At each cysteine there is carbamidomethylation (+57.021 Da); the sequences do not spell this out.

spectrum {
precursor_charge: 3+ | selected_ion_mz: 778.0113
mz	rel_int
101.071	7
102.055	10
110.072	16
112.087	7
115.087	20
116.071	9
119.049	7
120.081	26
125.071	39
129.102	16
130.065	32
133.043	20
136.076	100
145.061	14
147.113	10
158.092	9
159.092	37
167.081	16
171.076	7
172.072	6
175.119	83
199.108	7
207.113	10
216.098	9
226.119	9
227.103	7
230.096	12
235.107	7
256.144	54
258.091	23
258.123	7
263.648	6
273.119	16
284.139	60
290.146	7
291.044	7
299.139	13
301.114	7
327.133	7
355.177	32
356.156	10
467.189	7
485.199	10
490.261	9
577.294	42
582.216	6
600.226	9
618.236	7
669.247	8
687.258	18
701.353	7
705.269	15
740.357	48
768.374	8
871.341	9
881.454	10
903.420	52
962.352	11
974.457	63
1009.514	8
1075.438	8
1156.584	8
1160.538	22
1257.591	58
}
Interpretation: SGAGTEDSPCIPWAYYSTVDR (99%)
Modified residues: only the fixed ones | Formula: C101H146N26O36S | Mass error: +0.3 ppm | Intensity explained: 74% | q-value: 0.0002 | Protein's organism: Rattus norvegicus | Neutral mass: 2331.012 Da | Residues the ladder does not order: S1-G2, T5-D7, P9-C10, T18-V19
Peak labels:
175.119 → y1
290.146 → y2
490.261 → y4
577.294 → y5
740.357 → y6
903.420 → y7
974.457 → y8
1160.538 → y9
1257.591 → y10
145.061 → b2
216.098 → b3
273.119 → b4
618.236 → b7
705.269 → b8
962.352 → b10
1075.438 → b11
158.092 → y1-NH3
356.156 → b5-H2O
485.199 → b6-H2O
600.226 → b7-H2O
687.258 → b8-H2O
207.113 → int(AY-CO)
230.096 → int(PC-CO)
235.107 → int(AY)
256.144 → int(PW-CO)
258.091 → int(PC)
258.123 → int(WA)
284.139 → int(PW)
299.139 → int(YY-CO)
327.133 → int(YY)
355.177 → int(PWA)
102.055 → Imm-E
112.087 → Imm-R-NH3
133.043 → Imm-C(cam)
136.076 → Imm-Y
159.092 → Imm-W

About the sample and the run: The sample originates from Rattus norvegicus. Sample details: method: nanoLC-MS/MS, data-dependent acquisition, label-free. Proteolytic enzyme: trypsin.